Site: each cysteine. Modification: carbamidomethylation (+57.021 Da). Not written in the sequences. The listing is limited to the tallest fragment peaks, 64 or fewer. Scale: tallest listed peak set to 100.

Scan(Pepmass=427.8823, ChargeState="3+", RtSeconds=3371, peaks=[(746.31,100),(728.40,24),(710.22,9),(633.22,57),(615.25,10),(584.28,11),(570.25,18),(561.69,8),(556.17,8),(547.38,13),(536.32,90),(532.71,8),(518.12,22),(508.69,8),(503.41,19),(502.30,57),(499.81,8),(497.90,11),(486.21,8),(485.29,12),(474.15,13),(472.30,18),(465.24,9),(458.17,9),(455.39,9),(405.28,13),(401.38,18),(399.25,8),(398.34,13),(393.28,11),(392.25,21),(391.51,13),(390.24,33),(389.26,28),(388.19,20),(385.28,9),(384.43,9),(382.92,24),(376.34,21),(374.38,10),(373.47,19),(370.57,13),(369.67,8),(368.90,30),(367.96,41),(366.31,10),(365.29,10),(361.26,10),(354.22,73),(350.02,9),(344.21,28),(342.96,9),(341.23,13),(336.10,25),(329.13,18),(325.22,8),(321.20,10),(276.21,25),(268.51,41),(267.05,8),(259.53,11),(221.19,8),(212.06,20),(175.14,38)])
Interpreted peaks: y1 +R = 175.14, y2 +T = 276.21, y4 +IF = 536.32, y5(2+) +I = 325.22, y6(2+) +D = 382.92, b5 = 518.12, b6 +D = 633.22, b7 +I = 746.31, b6-H2O = 615.25
Best candidate: SSEDVDIIFTR (very high, 99%)
Calculated mass: 1280.6248 Da | Bond coverage: 5 of 10 | Stretches of unproven order: S1-V5, I8-F9

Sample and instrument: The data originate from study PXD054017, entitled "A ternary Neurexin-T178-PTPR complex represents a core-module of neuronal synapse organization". Species in the dataset: Mus musculus and Rattus norvegicus. Recorded for this sample: material: brain membrane fraction; treatment: affinity purification with anti-NXPH1; method: Orbitrap Elite, CID top10. Protease for the digest: trypsin. The peptide ions were fragmented by CID. Fragments were measured at unit resolution, so match them within 0.5 m/z.